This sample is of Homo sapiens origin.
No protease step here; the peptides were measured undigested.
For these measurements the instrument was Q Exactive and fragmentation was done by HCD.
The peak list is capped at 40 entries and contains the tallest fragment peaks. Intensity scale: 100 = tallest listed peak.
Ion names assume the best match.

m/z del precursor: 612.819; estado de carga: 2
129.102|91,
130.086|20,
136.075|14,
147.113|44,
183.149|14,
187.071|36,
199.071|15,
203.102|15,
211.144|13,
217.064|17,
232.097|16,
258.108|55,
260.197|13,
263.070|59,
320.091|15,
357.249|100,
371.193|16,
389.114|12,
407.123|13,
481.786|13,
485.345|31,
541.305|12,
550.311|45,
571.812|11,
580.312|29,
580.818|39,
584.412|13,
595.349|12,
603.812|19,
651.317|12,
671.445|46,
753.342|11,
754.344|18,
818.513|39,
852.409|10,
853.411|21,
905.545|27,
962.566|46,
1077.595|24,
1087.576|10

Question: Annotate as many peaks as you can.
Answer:
147.113 y1 +K
260.197 y2 +L
357.249 y3 +P
485.345 y4 +K
584.412 y5 +V
671.445 y6 +S
818.513 y7 +F
905.545 y8 +S
962.566 y9 +G
481.786 y9^2
1077.595 y10 +D
263.070 b2 +M(+15.99)D
320.091 b3 +G
407.123 b4 +S
129.102 y1-H2O
130.086 y1-NH3
199.071 b2-CH4SO
389.114 b4-H2O
580.818 precursor-CH4SO^2
603.812 precursor-H2O^2
183.149 int(PL-CO)
211.144 int(PL)

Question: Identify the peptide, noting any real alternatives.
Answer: M(+15.99)DGSFSVKPLK (high, 99%)

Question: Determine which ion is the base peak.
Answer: The peak at m/z 357.249 comes from y3, that is, the last 3 residues (PLK), charge 1+.

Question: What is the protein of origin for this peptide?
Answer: E3 ubiquitin-protein ligase MGRN1 (MGRN1, O60291), residues 228 to 238.